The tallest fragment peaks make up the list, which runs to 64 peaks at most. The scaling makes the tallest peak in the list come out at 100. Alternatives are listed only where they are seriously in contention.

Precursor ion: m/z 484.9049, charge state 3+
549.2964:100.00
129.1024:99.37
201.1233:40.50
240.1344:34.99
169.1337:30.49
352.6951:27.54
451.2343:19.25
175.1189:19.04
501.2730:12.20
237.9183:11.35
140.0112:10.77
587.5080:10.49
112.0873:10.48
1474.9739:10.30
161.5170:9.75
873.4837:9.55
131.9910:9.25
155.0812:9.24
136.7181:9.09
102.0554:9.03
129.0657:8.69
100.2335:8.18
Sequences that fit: no confident match
Observed mass: 1451.693 Da

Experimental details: Organism of origin: Homo sapiens. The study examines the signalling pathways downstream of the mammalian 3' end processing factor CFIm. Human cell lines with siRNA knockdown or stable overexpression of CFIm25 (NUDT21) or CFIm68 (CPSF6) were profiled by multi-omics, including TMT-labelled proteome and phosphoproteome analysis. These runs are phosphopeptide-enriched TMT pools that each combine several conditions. Experimental condition: material: cultured cells (cell line). The instrument in this experiment was Q Exactive HF.